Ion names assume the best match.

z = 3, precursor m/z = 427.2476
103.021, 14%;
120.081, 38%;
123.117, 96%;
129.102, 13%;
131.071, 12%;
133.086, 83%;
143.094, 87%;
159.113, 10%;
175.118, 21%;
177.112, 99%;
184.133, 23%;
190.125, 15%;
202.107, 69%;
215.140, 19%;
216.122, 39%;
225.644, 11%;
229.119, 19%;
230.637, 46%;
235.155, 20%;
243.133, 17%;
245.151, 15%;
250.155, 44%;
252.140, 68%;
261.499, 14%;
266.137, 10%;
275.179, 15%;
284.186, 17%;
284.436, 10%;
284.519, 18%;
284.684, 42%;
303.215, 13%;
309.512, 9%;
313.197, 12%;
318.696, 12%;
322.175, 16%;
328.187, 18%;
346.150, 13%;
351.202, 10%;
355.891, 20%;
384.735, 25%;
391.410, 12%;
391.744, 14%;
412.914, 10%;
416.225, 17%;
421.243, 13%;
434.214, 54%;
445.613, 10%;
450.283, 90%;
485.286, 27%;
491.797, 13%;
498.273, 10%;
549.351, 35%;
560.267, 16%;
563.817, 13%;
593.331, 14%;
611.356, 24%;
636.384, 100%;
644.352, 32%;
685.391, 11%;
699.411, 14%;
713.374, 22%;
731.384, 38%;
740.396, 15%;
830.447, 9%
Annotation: none
Sequence: unknown

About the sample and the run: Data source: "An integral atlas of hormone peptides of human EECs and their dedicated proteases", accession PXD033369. The sample material stems from Homo sapiens. Sample details: genotype: CPE knockout. Digest: trypsin. Mass spectrometer used: Orbitrap Exploris 480.